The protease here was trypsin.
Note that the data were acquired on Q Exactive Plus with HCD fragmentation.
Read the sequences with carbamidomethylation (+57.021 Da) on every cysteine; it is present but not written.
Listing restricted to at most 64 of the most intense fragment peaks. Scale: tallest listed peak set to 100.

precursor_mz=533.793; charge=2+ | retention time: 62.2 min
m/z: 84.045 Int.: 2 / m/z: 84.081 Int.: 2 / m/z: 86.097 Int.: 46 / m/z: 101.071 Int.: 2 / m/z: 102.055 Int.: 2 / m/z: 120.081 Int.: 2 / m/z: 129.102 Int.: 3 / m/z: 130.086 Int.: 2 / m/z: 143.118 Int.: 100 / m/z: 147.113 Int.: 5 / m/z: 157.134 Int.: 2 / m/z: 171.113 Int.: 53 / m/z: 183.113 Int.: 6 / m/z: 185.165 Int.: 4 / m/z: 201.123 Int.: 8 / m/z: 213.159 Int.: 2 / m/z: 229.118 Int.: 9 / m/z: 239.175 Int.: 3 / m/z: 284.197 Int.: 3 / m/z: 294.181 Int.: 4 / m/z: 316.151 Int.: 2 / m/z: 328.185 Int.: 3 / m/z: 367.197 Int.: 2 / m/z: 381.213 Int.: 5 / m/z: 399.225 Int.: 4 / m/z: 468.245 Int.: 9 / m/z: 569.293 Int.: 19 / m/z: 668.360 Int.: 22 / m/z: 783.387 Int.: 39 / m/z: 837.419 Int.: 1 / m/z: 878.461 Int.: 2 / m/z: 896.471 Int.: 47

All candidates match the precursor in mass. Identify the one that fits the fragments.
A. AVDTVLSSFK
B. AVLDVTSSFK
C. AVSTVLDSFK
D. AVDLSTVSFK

B (AVLDVTSSFK).

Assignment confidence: high
Peak assignments:
84.081	imm(K-NH3)
86.097	imm(L/I)
120.081	imm(F)
129.102	y1-H2O
130.086	y1-NH3
143.118	a2
147.113	y1
171.113	b2
183.113	internal VT-H2O
185.165	internal VL-CO
201.123	internal VT
213.159	internal VL
229.118	internal LD
284.197	b3
294.181	y2
316.151	internal DVT
328.185	internal VLD
381.213	y3
399.225	b4
468.245	y4
569.293	y5
668.360	y6
783.387	y7
878.461	y8-H2O
896.471	y8